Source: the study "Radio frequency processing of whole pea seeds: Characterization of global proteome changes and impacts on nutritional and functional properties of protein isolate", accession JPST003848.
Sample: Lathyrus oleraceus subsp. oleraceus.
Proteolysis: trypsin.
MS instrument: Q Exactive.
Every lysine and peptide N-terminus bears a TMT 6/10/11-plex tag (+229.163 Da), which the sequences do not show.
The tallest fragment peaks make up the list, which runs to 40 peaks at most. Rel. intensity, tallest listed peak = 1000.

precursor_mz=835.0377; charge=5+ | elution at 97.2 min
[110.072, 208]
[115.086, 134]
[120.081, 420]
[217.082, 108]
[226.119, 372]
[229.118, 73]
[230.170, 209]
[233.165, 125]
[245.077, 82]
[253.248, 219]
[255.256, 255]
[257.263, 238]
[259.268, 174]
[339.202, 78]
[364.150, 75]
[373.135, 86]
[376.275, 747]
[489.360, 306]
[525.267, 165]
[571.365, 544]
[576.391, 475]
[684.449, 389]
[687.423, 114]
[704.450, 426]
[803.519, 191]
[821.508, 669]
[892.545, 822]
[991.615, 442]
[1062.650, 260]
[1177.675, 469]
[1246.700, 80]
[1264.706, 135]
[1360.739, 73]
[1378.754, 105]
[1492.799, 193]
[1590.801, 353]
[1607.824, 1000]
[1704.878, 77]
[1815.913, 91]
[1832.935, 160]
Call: LLNLHAVADSNNDPQLADFIESEFLDEQVQSIK (60%)
Peak labels:
H immonium 110.072
F immonium 120.081
tag ion 230.170
int PQL 339.202
int SEF 364.150
int DEQ 373.135
y1 376.275
y2 489.360
int PQLAD 525.267
y3 576.391
y4-NH3 687.423
y4 704.450
y5 803.519
b10-NH3 1246.700
b11-NH3 1360.739